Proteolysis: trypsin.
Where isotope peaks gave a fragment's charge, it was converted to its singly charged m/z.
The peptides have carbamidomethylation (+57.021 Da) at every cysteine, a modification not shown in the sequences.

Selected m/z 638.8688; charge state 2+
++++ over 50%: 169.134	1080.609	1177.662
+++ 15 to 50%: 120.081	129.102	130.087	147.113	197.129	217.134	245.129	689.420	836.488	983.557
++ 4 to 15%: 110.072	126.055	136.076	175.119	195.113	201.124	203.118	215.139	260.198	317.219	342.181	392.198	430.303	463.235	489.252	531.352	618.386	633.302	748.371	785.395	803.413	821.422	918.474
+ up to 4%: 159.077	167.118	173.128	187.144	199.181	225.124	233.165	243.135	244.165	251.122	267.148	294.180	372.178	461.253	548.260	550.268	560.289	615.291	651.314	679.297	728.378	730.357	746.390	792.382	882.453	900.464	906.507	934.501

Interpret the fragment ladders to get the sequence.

The neutral mass of the precursor (m/z 638.8688, 2+) is 1275.723 Da.

y series read C-terminus first; origin at water plus a proton (19.018):
y1 147.113: +128.095 = K
y2 260.198: +113.085 = L/I
y3 317.219: +57.021 = G
y4 430.303: +113.084 = L/I
y5 531.352: +101.049 = T
y6 618.386: +87.034 = S
y7 689.420: +71.034 = A
y8 836.488: +147.068 = F
y9 983.557: +147.069 = F
y10 1080.609: +97.052 = P
y11 1177.662: +97.053 = P
Difference between MH+ and the last y ion: 99.07 = V

The b series goes from the N-terminus, and its starting value is a proton (1.007):
b2 197.129: +196.122 = a gap that fits P + V (order open)
b3 294.180: +97.051 = P
b? 746.390: +452.210 = an unresolved gap

Matched peptide: VPPFFASTLGIK. Calculated mass: 1275.723 Da. The masses do not tell L from I, so that choice is not read from the ladders.

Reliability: 0.99
Interpreted peaks: 1080.609 y10; 1177.662 y11; 169.134 a2; 836.488 y8; 120.081 imm F; 197.129 b2; 217.134 int PF-CO; 147.113 y1; 983.557 y9; 689.420 y7; 245.129 int PF; 129.102 y1-H2O; 130.087 y1-NH3; 618.386 y6; 392.198 int PFF; 317.219 y3; 463.235 int PFFA; 342.181 int PPF; 430.303 y4; 531.352 y5; 215.139 int TL; 489.252 int PPFF; 195.113 int PP; 260.198 y2; 294.180 b3; 746.390 b7; 560.289 int PPFFA; 167.118 int PP-CO; 159.077 int AS; 550.268 int PFFAS; 728.378 b7-H2O; 187.144 int TL-CO; 651.314 int PFFAST